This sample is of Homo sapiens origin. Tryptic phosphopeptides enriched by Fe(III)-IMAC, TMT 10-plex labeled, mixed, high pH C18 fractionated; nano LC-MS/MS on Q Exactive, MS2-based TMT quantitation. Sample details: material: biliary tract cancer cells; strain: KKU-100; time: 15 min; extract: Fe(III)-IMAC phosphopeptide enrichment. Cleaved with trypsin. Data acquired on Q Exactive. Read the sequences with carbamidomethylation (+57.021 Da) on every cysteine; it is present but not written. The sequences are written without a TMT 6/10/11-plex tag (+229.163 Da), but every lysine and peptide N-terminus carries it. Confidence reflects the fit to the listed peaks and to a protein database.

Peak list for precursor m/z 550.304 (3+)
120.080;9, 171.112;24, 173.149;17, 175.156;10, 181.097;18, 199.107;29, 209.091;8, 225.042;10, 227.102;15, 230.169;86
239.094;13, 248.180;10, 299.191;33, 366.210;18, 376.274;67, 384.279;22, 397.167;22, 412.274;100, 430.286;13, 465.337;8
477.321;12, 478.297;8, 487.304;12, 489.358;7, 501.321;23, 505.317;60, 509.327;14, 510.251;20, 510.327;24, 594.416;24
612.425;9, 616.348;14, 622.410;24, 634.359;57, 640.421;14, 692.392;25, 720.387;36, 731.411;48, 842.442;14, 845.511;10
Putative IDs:
  S(+79.97)LPLPTPEEK	secure
Mods: phosphorylation on S1
Explained intensity: 71%
Bond coverage: 7 of 9
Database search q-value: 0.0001
Species: Homo sapiens
Marked peaks: 376.274 [y1], 505.317 [y2], 634.359 [y3], 731.411 [y4], 366.210 [y4^2], 397.167 [b1], 510.251 [b2], 720.387 [b4], 487.304 [y2-18], 616.348 [y3-18], 412.274 [b2-98], 509.327 [b3-98], 622.410 [b4-98], 692.392 [a4], 171.112 [PT-28 internal], 181.097 [PT-18 internal], 199.107 [PT internal], 209.091 [PE-18 internal], 227.102 [PE internal], 230.169 [intact tag]